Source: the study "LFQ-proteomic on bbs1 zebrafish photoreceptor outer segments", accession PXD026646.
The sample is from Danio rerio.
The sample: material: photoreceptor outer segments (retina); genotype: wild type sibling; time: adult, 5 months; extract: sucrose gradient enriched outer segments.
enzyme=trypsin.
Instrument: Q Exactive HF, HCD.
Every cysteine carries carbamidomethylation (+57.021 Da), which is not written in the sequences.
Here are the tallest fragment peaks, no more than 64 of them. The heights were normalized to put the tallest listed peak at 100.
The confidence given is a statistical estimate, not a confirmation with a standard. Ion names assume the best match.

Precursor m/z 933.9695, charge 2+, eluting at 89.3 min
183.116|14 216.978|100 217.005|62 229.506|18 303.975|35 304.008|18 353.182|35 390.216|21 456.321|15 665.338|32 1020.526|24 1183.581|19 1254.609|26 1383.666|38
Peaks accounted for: 353.18 (b3-H2O) | 390.22 (y3) | 665.34 (y5) | 1020.53 (y8) | 1183.58 (y9) | 1254.61 (y10) | 1383.67 (y11)
Candidate: EQLIEAYNQLFQSQR
Est. probability: 90%
Molecular formula: C82H127N23O27
Precursor error: -1.5 ppm
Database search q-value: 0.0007
From protein: peptidylprolyl isomerase (fkbp3, Q503C0)
Organism: Danio rerio
Precursor neutral mass: 1865.924 Da
Stretches of unproven order: E1-I4, N8-L10, F11-Q12, S13-R15